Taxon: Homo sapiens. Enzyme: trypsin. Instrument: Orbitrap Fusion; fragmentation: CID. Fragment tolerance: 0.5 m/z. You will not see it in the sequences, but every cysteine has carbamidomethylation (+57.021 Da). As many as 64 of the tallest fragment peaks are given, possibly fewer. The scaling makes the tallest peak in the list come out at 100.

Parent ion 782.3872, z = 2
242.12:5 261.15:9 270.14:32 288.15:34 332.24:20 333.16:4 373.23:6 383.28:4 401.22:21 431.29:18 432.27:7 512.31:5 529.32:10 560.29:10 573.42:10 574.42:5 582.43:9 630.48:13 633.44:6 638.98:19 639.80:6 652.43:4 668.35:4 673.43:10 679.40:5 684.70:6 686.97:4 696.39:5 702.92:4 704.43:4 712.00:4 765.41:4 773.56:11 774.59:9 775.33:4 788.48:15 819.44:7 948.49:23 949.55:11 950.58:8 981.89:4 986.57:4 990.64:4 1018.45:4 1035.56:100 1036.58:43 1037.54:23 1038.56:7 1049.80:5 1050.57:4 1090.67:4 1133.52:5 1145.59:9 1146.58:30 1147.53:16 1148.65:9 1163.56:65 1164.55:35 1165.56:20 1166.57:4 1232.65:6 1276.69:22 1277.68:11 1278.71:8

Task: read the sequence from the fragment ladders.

Precursor m/z = 782.3872, charge = 2+, neutral mass = 1562.760 Da.

y-ion ladder, read starting at the C-terminus, from H2O plus a proton (19.018):
y2 261.15: +242.13 = a gap consistent with E + L/I, or K/Q + N
y3 332.24: +71.09 = A
y4 431.29: +99.05 = V
y5 560.29: +129.00 = E
y6 673.43: +113.14 = L/I
y7 788.48: +115.05 = D
y8 948.49: +160.01 = C(+57.02)
y9 1035.56: +87.07 = S
y10 1163.56: +128.00 = K/Q
y11 1276.69: +113.13 = L/I
Mass difference, last y ion to MH+: 287.08 = a gap consistent with M + R, or T + W

b series, read from the N-terminus, beginning at a proton (1.007):
b(n) 288.15: +287.14 = a gap consistent with M + R, or T + W
b(n) 401.22: +113.07 = L/I
b(n) 529.32: +128.10 = K/Q
b(n) 1133.52: +604.20 = a gap, left open
b(n) 1232.65: +99.13 = V
MH+ less water exceeds the last b ion by 313.11, corresponding to a gap, left open

From these steps alone: <gap 287.14>L(K/Q)SCDLEVA<gap 242.13>. Mass does not tell L from I, so L stands for either.

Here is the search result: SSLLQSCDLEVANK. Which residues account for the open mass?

SSL weighs 287.148, for the gap of 287.14.
NK weighs 242.138, for the gap of 242.13.
Peptide mass: 1562.761 Da (calculated).

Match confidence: 0.99
Peaks accounted for:
* 261.15 = y2
* 270.14 = b3-H2O
* 288.15 = b3
* 332.24 = y3
* 373.23 = a4
* 383.28 = b4-H2O
* 401.22 = b4
* 431.29 = y4
* 432.27 = y4 M+1
* 512.31 = b5-NH3
* 529.32 = b5
* 560.29 = y5
* 573.42 = y10-H2O(2+)
* 582.43 = y10(2+)
* 638.98 = y11(2+)
* 673.43 = y6
* 773.56 = prec-H2O(2+)
* 788.48 = y7
* 948.49 = y8
* 949.55 = y8 M+1
* 986.57 = b9-H2O
* 1018.45 = y9-NH3
* 1035.56 = y9
* 1036.58 = y9 M+1
* 1133.52 = b10
* 1145.59 = y10-H2O
* 1146.58 = y10-NH3
* 1147.53 = y10-NH3 M+1
* 1163.56 = y10
* 1164.55 = y10 M+1
* 1232.65 = b11
* 1276.69 = y11
* 1277.68 = y11 M+1